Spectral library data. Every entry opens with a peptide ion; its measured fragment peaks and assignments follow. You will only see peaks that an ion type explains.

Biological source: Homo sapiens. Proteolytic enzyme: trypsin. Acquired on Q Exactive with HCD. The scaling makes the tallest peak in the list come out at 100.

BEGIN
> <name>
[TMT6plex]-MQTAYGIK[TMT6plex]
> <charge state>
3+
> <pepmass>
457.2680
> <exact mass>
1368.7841
m/z,rel_int [%],annotation
230.17,100,tag ion
376.28,99,y1
546.38,82,y3
489.36,18,y2
END
Match probability: 95%

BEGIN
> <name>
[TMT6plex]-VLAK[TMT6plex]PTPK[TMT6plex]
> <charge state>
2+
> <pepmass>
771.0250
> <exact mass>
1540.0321
m/z,rel_int [%],annotation
230.17,100,tag ion
671.43,79,y4
473.33,75,y2
870.62,56,b4
329.24,35,b1
442.33,27,b2
301.25,25,a1
513.36,25,b3
606.91,22,y7^2
842.63,19,a4
1068.71,11,b6
1212.80,8,y7
1028.69,8,y5
376.28,8,y1
END
Match probability: 99%

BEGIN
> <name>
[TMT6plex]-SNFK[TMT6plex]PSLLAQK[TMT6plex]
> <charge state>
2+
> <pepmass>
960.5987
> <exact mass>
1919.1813
m/z,rel_int [%],annotation
230.17,100,tag ion
985.63,65,y7
935.57,51,b4
376.28,30,y1
907.58,27,a4
575.37,23,y3
504.34,21,y2
952.09,17,p-NH3^2
578.31,14,b3
688.46,14,y4
431.25,13,b2
1345.83,12,b8
1232.74,11,b7
550.32,10,a3
951.59,9,p-H2O^2
317.20,8,b1
1416.86,8,b9
1204.75,7,a7
802.51,7,y10^2
1544.92,7,b10
1342.88,6,y8
671.95,6,y8^2
801.54,5,y5
616.88,5,b7^2
1119.65,5,b6
END
Match probability: 99%

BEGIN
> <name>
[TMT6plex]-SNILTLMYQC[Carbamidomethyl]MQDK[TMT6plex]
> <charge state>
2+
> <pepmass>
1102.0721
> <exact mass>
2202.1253
m/z,rel_int [%],annotation
230.17,100,tag ion
376.28,49,y1
544.33,18,b3
516.34,15,a3
431.25,14,b2
758.47,14,b5
657.41,13,b4
871.54,11,b6
527.30,9,b3-NH3
640.39,9,b4-NH3
1002.59,9,b7
136.08,8,Y immonium
1201.56,8,y7
317.20,7,b1
910.43,7,y5
END
Match probability: 99%

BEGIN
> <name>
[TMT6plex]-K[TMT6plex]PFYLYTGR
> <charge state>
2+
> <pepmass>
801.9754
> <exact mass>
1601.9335
m/z,rel_int [%],annotation
230.17,100,tag ion
1016.52,67,y8
587.43,55,b1
175.12,29,y1
554.35,23,b5^2
559.43,22,a1
497.81,19,b4^2
793.46,18,p-NH3^2
635.89,16,b6^2
408.19,13,int(PFY)
158.09,10,y1-NH3
112.09,9,R-NH3 immonium
994.61,9,b4
1107.69,9,b5
136.08,8,Y immonium
521.27,6,int(PFYL)
END
Match probability: 99%